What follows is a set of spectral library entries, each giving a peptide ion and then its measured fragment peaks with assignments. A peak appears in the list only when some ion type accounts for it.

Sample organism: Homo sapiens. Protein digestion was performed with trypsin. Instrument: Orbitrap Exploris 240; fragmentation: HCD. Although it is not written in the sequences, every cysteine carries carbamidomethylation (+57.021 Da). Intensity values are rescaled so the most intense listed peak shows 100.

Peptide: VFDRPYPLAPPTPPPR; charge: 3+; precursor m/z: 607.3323
175.118/27 = y1, 233.641/32 = y4^2+
381.219/100 = y7^2+, 466.277/55 = y4
473.278/40 = y9^2+, 567.324/20 = y5
643.345/24 = y12-NH3^2+, 664.380/68 = y6
761.435/46 = y7, 778.381/39 = b6
988.518/26 = b8, 1031.570/60 = a9
1059.564/65 = b9
Confidence: confident, 99%

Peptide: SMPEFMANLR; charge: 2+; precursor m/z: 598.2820
158.093/6 = y1-NH3, 175.119/37 = y1
191.085/44 = a2, 219.080/8 = b2
271.176/11 = y2-NH3, 374.172/18 = int PEF
473.284/27 = y4, 489.246/23 = y8^2+
604.326/33 = y5, 751.393/100 = y6
862.425/8 = y7-H2O, 880.435/61 = y7
977.487/71 = y8
Confidence: confident, 99%

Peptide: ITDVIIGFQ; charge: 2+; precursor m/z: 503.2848
120.081/50 = Imm-F, 130.050/46 = y1-NH3
147.077/100 = y1, 185.165/2 = int VI-CO
187.108/4 = int DV-CO, 187.145/8 = a2
199.181/7 = int II-CO, 205.098/3 = int GF
213.160/3 = int VI, 215.103/4 = int DV
215.139/9 = b2, 217.083/5 = int TD
227.176/6 = int II, 277.120/5 = y2-NH3
294.146/16 = y2, 312.159/4 = b3-H2O
316.150/14 = int TDV, 318.182/4 = int IGF
328.188/5 = int DVI, 330.166/17 = b3
351.166/3 = y3, 401.242/11 = a4
411.223/4 = b4-H2O, 429.235/21 = b4
464.253/4 = y4, 514.328/3 = a5
542.320/7 = b5
Confidence: confident, 99%